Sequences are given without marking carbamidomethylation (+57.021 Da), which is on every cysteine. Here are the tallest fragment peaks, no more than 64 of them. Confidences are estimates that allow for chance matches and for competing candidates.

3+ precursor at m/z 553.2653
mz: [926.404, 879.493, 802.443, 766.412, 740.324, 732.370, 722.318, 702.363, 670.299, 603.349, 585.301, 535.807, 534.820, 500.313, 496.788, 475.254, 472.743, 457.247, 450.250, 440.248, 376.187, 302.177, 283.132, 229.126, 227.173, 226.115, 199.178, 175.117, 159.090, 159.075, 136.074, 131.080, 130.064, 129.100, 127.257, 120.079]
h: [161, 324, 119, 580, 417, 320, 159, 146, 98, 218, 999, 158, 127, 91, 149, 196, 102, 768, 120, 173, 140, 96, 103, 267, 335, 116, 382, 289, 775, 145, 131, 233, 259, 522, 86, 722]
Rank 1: SASGHQTAWFGAPGQR, 90%
Chemical formula: C72H104N24O22 | Residues the ladder does not order: S1-A2, S3-A8, G11-A12, P13-Q15
Assignments:
120.08 imm F
131.08 a2
159.08 b2
159.09 imm W
175.12 y1
226.12 internal-GAP
229.13 y4++
457.25 y4
585.30 y6
722.32 b8-H2O
732.37 y7
740.32 b8
926.40 b9

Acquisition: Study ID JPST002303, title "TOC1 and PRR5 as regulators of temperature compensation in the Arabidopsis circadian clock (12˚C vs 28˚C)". The origin of the sample is Arabidopsis thaliana. Digestion of the proteins employed trypsin. Measured on Orbitrap Exploris 480 (HCD).